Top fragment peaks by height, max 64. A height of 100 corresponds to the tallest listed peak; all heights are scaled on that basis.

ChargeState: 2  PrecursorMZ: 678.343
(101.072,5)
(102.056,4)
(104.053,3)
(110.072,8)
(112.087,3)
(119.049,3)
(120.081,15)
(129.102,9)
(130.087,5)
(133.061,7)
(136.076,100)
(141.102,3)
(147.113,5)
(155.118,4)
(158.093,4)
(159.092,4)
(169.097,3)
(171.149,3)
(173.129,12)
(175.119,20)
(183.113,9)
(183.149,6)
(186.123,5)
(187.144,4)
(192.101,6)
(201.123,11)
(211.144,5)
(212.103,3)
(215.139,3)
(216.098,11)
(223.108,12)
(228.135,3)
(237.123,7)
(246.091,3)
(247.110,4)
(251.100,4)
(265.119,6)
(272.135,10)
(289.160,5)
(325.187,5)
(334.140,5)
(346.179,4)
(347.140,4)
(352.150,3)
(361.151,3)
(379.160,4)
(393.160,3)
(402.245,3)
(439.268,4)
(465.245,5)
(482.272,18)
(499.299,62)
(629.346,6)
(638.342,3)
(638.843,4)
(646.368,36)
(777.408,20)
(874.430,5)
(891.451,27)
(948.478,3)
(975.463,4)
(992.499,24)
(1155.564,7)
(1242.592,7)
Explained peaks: 104.05 imm(M); 112.09 imm(R-NH3); 120.08 imm(F); 136.08 imm(Y); 158.09 y1-NH3; 173.13 a2; 175.12 y1; 183.11 b2-H2O; 183.15 int PL-CO; 201.12 b2; 211.14 int PL; 216.10 int TN; 228.14 int LN; 237.12 int YT-CO; 246.09 int NM; 247.11 int YT-H2O; 265.12 int YT; 272.14 y2-NH3; 289.16 y2; 325.19 int PLN; 334.14 int SYT-H2O; 346.18 b3-H2O; 347.14 int TNM; 352.15 int SYT; 361.15 int YTN-H2O; 379.16 int YTN; 393.16 int NMF; 402.25 y3; 482.27 y4-NH3; 499.30 y4; 629.35 y5-NH3; 646.37 y5; 777.41 y6; 874.43 y7-NH3; 891.45 y7; 975.46 y8-NH3; 992.50 y8; 1155.56 y9; 1242.59 y10
Putative IDs:
#1 LSYTNMFPLNR | 0.99
Mods: none
Formula: C61H94N16O17S
Calculated mass: 1354.6704 Da
Intensity explained: 80%
Bonds covered: 10 of 10
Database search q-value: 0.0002
Taxon: Plasmodium falciparum
Measured neutral mass: 1354.671 Da
Residues whose order the peaks leave open: none

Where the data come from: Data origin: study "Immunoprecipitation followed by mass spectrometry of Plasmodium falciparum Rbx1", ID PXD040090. The sample under study is from Plasmodium falciparum 3D7. Experimental condition: genotype: episomal PfRbx1-myc expression; treatment: Myc-Trap immunoprecipitation; extract: anti-Myc immunoprecipitate eluate. The protease here was trypsin. Spectra were acquired by HCD fragmentation; the instrument was Q Exactive HF.